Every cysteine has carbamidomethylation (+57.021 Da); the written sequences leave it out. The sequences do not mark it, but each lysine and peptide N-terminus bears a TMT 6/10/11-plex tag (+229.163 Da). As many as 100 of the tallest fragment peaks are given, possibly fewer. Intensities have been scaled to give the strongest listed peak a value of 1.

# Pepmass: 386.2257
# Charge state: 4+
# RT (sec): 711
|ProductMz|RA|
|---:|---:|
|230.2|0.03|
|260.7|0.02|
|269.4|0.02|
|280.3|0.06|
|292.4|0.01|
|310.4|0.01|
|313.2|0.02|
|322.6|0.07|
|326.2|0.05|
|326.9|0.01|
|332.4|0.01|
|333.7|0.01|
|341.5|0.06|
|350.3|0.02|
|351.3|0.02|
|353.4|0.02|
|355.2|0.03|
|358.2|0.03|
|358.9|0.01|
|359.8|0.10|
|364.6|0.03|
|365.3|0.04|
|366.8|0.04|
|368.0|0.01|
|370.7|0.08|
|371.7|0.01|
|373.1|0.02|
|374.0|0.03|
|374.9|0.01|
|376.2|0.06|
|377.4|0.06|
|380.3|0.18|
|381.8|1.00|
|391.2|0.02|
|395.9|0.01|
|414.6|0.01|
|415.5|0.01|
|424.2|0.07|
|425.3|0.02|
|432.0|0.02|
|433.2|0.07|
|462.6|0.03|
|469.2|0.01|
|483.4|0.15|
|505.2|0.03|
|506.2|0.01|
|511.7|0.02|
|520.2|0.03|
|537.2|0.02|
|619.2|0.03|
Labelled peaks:
mz,ion
376.2,y1
433.2,y2
520.2,y3
483.4,b6 2+
511.7,b7 2+
370.7,b8 3+
381.8,p-H2O 4+
What it could be:
  IAREEHGSGK: 95%
Mods: only the fixed ones; Theoretical neutral mass: 1540.8727 Da; Precursor mass error: +0.6 ppm; Matched intensity: 52%; Protein match: Elongator complex protein 3 (Elp3, Q9CZX0); Location: 508-517; Taxon: Mus musculus; Order taken from the database: I1-H6

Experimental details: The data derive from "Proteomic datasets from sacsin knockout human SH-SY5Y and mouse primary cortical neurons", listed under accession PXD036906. The biological source of the sample is Mus musculus. Protease used: trypsin. Peptides were fragmented with CID. Fragment m/z values are accurate only to about 0.5.